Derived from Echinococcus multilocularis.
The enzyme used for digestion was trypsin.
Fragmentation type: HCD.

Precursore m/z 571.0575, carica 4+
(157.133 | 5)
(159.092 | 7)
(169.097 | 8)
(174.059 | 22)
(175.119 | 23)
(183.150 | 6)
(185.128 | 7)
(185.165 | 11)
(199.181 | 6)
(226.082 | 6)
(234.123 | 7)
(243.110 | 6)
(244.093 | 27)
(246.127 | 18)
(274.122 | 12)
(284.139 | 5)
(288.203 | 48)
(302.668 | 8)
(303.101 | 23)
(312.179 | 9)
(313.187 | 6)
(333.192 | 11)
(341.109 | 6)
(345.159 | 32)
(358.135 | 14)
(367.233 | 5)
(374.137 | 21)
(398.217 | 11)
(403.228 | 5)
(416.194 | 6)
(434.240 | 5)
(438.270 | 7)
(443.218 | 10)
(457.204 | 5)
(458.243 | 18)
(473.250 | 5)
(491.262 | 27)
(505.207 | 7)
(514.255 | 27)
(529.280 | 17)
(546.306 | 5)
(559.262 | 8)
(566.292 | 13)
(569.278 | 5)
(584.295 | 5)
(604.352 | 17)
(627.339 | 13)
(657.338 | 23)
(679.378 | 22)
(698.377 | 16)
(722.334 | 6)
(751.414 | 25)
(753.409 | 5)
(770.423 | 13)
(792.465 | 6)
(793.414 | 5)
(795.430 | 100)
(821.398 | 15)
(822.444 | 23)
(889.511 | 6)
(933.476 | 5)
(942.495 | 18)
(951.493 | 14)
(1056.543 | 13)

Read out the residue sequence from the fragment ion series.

The precursor ion at m/z 571.0575 carries charge 4+, so its neutral mass is 2280.201 Da.

y ladder, starting at 19.018 for water plus a proton, read from the C-terminus:
y1 175.119: +156.101 = R
y2 312.179: +137.060 = H
y3 443.218: +131.039 = M
y4 514.255: +71.037 = A
y5 627.339: +113.084 = L/I
y6 698.377: +71.038 = A
y7 795.430: +97.053 = P
y8 942.495: +147.065 = F
y9 1056.543: +114.048 = N
Delta mass, final y ion to intact peptide (MH+): 1224.67 = a gap, not read here

b-ion series, N-terminus onward, starting at 1.007 (a proton):
b2 274.122: +273.115 = possibly C(+57.02) + L/I, or S + W (order not shown)
b3 345.159: +71.037 = A
b4 458.243: +113.084 = L/I
b5 529.280: +71.037 = A
b6 657.338: +128.058 = Q
b7 770.423: +113.085 = L/I

From b 770.423, y 1056.543 and the neutral mass: 455.25 = a gap, not read here

That gives <gap 273.115>ALAQL<gap 455.25>NFPALAMHR; these steps do not settle the rest. L = Leu or Ile.

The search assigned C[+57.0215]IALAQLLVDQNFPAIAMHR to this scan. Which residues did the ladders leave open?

Gap 273.115 -> C[+57.0215]I (273.115)
Gap 455.25 -> LVDQ (455.238)
The whole peptide comes to 2280.187 Da, against 2280.201 measured.

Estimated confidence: very likely, 90%
Explained peaks: {"175.119": "y(1)", "312.179": "y(2)", "443.218": "y(3)", "514.255": "y(4)", "627.339": "y(5)", "698.377": "y(6)", "795.430": "y(7)", "398.217": "y(7)(2+)", "942.495": "y(8)", "1056.543": "y(9)", "274.122": "b(2)", "345.159": "b(3)", "458.243": "b(4)", "529.280": "b(5)", "657.338": "b(6)", "770.423": "b(7)", "584.295": "y(10)-NH3(2+)", "246.127": "a(2)", "157.133": "internal IA-CO", "169.097": "internal PA", "185.128": "internal IA", "243.110": "internal QN", "244.093": "internal DQ", "313.187": "internal LAQ", "358.135": "internal DQN", "457.204": "internal VDQN", "505.207": "internal DQNF"}